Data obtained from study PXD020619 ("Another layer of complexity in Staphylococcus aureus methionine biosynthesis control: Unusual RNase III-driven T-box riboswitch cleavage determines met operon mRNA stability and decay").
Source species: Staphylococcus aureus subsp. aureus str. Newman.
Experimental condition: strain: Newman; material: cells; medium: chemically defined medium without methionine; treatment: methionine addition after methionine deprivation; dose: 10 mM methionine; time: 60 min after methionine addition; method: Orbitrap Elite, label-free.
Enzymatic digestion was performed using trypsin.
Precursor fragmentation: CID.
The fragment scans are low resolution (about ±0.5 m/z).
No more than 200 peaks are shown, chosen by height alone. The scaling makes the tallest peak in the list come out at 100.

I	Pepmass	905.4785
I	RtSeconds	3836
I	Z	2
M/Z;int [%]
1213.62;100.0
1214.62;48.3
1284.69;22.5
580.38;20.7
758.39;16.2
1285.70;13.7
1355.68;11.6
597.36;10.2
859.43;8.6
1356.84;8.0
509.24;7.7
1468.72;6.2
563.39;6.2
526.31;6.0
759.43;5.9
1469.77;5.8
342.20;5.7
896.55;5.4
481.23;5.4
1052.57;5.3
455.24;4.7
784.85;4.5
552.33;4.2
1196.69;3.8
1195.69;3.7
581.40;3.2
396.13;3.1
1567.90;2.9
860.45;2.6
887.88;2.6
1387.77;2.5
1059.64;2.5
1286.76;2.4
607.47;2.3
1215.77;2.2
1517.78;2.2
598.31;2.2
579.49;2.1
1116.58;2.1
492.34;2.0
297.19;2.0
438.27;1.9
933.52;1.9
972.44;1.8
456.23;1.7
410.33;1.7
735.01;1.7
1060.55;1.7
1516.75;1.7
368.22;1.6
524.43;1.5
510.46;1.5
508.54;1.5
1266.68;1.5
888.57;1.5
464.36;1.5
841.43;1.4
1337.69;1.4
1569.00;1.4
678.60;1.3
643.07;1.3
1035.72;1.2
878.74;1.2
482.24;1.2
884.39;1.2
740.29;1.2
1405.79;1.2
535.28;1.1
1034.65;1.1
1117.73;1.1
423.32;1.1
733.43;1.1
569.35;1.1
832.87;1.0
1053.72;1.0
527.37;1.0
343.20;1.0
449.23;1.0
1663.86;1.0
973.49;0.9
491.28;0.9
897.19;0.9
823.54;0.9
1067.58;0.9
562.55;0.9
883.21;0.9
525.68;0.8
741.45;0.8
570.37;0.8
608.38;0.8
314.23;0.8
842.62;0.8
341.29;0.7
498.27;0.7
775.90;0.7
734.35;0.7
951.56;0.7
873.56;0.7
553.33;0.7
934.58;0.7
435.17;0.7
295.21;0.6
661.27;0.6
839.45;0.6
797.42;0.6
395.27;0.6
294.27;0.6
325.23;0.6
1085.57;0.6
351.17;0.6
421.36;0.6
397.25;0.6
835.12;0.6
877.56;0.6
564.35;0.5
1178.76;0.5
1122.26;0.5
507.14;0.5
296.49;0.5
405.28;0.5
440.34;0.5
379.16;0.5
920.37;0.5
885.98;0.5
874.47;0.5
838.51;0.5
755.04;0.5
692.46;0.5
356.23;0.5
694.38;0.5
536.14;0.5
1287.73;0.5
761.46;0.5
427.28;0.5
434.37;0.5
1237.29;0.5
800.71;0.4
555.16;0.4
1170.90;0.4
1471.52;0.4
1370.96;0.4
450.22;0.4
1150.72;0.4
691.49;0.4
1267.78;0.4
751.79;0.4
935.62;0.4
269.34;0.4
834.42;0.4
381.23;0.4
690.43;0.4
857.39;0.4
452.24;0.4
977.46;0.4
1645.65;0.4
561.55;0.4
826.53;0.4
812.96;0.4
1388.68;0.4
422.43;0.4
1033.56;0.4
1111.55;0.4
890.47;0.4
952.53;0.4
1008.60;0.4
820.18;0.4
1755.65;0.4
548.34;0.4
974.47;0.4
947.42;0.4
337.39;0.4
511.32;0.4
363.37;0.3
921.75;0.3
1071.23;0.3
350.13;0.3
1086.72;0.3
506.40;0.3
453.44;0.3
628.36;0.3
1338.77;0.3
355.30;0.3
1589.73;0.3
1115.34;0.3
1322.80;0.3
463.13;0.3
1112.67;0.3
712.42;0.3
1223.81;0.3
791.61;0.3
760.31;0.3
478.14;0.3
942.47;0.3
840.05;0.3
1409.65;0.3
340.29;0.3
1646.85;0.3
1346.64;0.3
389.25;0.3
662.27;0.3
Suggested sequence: (+57.02)-GQVLAAPGSITPHTEFK
Confidence: uncertain
Measured neutral mass: 1808.942 Da
Labelled peaks: 342.20 = b3, 455.24 = b4, 456.23 = b4 13C, 509.24 = b5-NH3, 526.31 = b5, 527.37 = b5 13C, 580.38 = b6-NH3, 581.40 = b6-NH3 13C, 597.36 = b6, 598.31 = b6 13C, 607.47 = y11++, 758.39 = y6, 759.43 = y6 13C, 859.43 = y7, 860.45 = y7 13C, 896.55 = precursor-H2O++, 1052.57 = b11, 1053.72 = b11 13C, 1059.64 = y9, 1060.55 = y9 13C, 1116.58 = y10, 1117.73 = y10 13C, 1195.69 = y11-H2O, 1196.69 = y11-NH3, 1213.62 = y11, 1214.62 = y11 13C, 1284.69 = y12, 1285.70 = y12 13C, 1355.68 = y13, 1356.84 = y13 13C, 1387.77 = b14, 1388.68 = b14 13C, 1468.72 = y14, 1469.77 = y14 13C, 1567.90 = y15, 1569.00 = y15 13C